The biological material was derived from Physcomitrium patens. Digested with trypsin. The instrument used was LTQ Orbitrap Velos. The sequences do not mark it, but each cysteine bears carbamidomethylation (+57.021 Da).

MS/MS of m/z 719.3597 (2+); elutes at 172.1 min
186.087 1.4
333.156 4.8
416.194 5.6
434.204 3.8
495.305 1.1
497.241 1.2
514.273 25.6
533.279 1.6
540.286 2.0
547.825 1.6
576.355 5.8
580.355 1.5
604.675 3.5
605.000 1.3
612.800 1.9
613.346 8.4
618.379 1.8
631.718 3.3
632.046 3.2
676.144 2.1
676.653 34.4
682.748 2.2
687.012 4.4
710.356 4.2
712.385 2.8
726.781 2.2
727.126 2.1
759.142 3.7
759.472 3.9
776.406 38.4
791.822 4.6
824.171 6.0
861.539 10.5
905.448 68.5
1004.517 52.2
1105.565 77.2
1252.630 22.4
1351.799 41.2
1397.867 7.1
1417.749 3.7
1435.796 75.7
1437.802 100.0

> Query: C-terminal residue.
Arginine [R].

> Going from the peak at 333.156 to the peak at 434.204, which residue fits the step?
The spacing of 101.048 matches threonine (T), whose residue mass is 101.048.

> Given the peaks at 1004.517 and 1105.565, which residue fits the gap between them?
Gap of 101.048 observed, consistent with residue mass 101.048 for threonine (T).

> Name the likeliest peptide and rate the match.
NAFTVEYVPANGR, 0.99

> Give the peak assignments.
- 186.09: b2
- 333.16: b3
- 416.19: b4-H2O
- 434.20: b4
- 514.27: y5
- 613.35: y6
- 710.36: p-H2O++
- 776.41: y7
- 905.45: y8
- 1004.52: y9
- 1105.57: y10
- 1252.63: y11